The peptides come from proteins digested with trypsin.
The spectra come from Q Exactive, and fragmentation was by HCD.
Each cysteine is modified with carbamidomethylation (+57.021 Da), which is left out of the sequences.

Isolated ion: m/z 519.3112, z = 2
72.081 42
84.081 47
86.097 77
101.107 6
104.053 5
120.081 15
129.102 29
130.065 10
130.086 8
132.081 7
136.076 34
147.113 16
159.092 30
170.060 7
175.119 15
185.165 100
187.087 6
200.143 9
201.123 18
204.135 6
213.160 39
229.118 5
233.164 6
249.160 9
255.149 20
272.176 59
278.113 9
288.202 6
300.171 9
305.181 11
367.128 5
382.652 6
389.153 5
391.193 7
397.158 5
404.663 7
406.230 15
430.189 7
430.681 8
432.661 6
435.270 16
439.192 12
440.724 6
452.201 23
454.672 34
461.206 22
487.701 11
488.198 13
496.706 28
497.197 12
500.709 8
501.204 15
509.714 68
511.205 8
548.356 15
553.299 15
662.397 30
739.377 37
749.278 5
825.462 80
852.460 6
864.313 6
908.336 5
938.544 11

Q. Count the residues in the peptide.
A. 8 residues.

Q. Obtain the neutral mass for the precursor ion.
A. The calculation (m/z − 1.00728) × 2 returns 1036.608 Da.

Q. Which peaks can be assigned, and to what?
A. 185.165 a2 | 825.462 y6 | 86.097 Imm-L/I | 72.081 Imm-V | 213.160 b2 | 136.076 Imm-Y | 662.397 y5 | 435.270 y3 | 548.356 y4 | 175.119 y1 | 120.081 Imm-F | 938.544 y7 | 288.202 y2

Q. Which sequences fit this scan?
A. VLYNLFLR (prob. 99%)
Probable second peptide in the scan: WIWFTTGK/2 at m/z 519.77, with 147.113 y1 | 204.135 y2 | 300.171 b2 | 305.181 y3 | 406.230 y4 | 553.299 y5 | 739.377 y6 | 852.460 y7